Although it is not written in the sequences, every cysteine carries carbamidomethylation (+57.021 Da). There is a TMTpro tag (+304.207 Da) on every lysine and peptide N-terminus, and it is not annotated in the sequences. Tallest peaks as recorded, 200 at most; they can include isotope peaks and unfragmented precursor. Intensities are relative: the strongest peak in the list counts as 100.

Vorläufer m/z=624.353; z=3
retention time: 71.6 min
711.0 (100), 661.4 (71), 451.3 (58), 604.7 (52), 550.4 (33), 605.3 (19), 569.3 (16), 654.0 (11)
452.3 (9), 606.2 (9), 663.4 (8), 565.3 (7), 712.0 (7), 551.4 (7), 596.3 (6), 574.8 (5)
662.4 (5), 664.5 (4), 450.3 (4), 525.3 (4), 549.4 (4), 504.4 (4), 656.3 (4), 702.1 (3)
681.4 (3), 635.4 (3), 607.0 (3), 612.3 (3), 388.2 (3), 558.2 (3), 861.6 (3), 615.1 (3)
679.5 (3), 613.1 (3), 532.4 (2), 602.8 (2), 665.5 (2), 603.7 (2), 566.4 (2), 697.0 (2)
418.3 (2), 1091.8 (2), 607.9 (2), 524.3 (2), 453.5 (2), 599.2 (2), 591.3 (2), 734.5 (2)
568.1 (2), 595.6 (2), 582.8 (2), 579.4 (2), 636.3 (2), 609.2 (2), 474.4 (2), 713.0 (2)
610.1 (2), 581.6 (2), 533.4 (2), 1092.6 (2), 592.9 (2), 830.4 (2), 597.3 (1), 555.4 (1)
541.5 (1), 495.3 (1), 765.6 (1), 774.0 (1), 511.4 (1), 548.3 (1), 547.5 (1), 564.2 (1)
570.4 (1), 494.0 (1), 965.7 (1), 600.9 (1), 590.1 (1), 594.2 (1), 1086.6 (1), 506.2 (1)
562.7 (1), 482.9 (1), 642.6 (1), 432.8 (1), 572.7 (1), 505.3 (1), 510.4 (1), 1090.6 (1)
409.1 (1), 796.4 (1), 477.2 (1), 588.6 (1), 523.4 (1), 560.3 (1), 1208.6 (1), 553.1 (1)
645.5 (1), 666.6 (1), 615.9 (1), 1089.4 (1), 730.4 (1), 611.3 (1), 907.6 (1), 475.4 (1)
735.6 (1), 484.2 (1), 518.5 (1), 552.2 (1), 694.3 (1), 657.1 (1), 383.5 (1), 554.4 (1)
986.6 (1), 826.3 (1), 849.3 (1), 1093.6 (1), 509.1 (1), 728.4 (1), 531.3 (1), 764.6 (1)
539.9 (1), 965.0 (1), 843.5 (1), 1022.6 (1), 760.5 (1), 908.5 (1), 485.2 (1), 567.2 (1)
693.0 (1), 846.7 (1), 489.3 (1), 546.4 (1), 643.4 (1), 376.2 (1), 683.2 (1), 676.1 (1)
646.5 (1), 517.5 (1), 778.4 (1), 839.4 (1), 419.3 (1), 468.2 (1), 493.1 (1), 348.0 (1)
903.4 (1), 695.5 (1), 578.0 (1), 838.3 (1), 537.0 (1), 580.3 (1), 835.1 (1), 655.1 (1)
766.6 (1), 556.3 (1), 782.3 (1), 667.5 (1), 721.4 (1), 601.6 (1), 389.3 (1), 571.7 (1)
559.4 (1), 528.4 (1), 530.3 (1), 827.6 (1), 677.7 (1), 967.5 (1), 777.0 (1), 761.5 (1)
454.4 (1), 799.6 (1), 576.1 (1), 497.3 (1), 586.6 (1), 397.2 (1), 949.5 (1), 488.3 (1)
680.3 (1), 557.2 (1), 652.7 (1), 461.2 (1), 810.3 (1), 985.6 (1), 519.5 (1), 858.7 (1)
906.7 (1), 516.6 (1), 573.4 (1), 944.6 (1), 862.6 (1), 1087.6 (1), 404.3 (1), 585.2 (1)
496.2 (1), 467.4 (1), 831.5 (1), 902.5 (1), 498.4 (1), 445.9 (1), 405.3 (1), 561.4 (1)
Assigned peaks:
451.3 y(1)
452.3 y(1) 13C
504.4 b(6)²⁺
569.3 b(7)²⁺
604.7 b(8)²⁺
654.0 y(9)²⁺ or b(9)²⁺
711.0 b(10)²⁺
Match: EMETLVEAVNK
Probability correct: 0.30
Alternative assignments: EMETLVEANVK - 0.10
The order of two neighbouring residues is in doubt.
Observed mass: 1870.037 Da

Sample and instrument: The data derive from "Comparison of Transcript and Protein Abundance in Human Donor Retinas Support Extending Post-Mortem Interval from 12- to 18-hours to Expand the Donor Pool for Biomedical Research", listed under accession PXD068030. Material from Homo sapiens was analysed. Sample details: material: retina (macular punch inferior to fovea); mixed in multiplex: post-mortem interval 12 h and 18 h, 7 donors; fraction: high pH fraction 23% acetonitrile. Protease used: trypsin. The instrument was Orbitrap Eclipse, and the fragmentation method was CID. MS2 resolution: low (0.5 m/z tolerance).